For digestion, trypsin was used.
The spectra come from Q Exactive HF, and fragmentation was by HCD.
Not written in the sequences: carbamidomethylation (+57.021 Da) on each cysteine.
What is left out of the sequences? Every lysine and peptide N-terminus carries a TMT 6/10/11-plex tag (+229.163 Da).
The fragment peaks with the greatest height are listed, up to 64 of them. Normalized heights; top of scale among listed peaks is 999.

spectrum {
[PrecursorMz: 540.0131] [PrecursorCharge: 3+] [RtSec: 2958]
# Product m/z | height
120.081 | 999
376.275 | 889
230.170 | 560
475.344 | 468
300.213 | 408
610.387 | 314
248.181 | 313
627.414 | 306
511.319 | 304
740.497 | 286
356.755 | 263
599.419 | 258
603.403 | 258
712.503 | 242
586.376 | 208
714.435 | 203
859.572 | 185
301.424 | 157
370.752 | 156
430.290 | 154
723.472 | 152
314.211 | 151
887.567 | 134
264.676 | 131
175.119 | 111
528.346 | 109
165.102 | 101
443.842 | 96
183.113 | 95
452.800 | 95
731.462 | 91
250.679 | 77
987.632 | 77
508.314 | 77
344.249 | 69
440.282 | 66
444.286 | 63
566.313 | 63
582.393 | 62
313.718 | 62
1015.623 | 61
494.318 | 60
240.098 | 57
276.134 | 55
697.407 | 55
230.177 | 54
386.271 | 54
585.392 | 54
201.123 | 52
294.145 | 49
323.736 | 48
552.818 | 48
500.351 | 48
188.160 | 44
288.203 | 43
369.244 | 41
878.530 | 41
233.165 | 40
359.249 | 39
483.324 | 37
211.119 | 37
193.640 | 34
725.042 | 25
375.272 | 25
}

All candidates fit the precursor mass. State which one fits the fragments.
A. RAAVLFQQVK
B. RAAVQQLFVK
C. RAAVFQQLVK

Answer: A
Count the b and y ions that match: 17 for A, 8 for B and 8 for C.

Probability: 0.99
Fragment matches: {"Imm-F": 120.08, "b(1)²⁺": 193.64, "intact tag": 230.17, "b(3)²⁺": 264.68, "int. FQ": 276.13, "b(4)²⁺": 314.21, "y(1)-NH3": 359.25, "b(5)²⁺": 370.75, "y(1)": 376.28, "b(1)": 386.27, "b(2)-NH3": 440.28, "b(6)²⁺": 444.29, "y(2)": 475.34, "a(3)": 500.35, "b(7)²⁺": 508.31, "b(3)-NH3": 511.32, "b(3)": 528.35, "y(3)-H2O": 585.39, "y(3)-NH3": 586.38, "a(4)": 599.42, "y(3)": 603.40, "b(4)-NH3": 610.39, "b(4)": 627.41, "a(5)": 712.50, "y(4)-NH3": 714.44, "b(5)-NH3": 723.47, "y(4)": 731.46, "b(5)": 740.50, "a(6)": 859.57, "y(5)": 878.53, "b(6)": 887.57, "a(7)": 987.63, "b(7)": 1015.62}